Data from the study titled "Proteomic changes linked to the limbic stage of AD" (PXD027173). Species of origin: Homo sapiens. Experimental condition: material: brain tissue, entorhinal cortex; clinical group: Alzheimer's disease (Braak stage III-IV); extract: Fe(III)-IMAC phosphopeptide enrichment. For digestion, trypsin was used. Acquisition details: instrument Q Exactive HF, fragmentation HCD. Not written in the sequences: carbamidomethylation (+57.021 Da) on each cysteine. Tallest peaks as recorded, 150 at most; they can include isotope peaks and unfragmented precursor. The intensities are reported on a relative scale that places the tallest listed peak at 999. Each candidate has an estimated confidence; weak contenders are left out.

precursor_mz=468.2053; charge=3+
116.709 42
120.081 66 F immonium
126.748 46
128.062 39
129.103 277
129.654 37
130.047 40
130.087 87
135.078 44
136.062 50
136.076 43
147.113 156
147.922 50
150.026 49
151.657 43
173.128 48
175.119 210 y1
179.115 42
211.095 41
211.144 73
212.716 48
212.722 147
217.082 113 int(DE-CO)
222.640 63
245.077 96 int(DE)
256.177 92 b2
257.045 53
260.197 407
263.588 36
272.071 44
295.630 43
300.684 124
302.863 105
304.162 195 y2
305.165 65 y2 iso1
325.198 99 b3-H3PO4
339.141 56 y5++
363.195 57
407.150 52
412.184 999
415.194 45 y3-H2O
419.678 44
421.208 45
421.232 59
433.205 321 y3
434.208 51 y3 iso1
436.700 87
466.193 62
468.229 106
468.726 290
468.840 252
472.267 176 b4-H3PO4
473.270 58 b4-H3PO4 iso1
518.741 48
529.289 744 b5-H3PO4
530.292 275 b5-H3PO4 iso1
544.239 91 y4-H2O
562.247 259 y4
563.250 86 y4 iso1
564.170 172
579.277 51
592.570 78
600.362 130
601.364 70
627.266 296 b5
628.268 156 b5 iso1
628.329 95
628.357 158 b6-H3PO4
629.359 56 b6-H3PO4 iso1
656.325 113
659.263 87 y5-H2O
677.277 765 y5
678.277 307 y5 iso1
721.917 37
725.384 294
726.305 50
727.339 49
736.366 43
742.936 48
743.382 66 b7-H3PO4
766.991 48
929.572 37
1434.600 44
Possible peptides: {"RVS(ph)FGVDEEER": 0.99}
Modified residues: phosphorylation on S3
Monoisotopic mass: 1401.5926 Da
Intensity explained: 47%
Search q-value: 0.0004
Measured neutral mass: 1401.594 Da
Stretches of unproven order: R1-V2, S3-G5